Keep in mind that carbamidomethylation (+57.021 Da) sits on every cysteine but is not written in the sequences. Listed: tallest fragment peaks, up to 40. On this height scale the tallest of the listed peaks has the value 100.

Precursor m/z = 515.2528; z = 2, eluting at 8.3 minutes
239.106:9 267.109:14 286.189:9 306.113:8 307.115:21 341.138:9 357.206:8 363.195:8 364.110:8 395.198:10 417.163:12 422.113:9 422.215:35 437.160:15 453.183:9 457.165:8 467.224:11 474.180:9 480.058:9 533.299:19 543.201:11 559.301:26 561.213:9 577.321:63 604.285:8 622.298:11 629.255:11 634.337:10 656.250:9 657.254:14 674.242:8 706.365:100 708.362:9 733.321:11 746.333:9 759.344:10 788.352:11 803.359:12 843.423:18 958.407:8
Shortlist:
1. WHETLTSR | confident, 98%
PTMs: none | Molecular formula: C45H68N14O14 | Calculated mass: 1028.5039 Da | Precursor mass error: -12.5 ppm | Intensity explained: 38% | Bond coverage: 4 of 7 | Peptide ends: one end was not made by the enzyme
Ions assigned: 363.195 (y3); 422.215 (y7 2+); 453.183 (b3); 577.321 (y5); 706.365 (y6); 843.423 (y7)

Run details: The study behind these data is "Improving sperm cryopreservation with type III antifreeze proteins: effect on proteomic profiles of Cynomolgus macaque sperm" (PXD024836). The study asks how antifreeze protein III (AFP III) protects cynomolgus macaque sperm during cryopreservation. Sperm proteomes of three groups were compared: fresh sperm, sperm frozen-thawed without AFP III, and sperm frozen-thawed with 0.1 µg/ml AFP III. The sample: organism: Macaca fascicularis; material: sperm. The sample was digested using trypsin. Spectrometer: timsTOF Pro.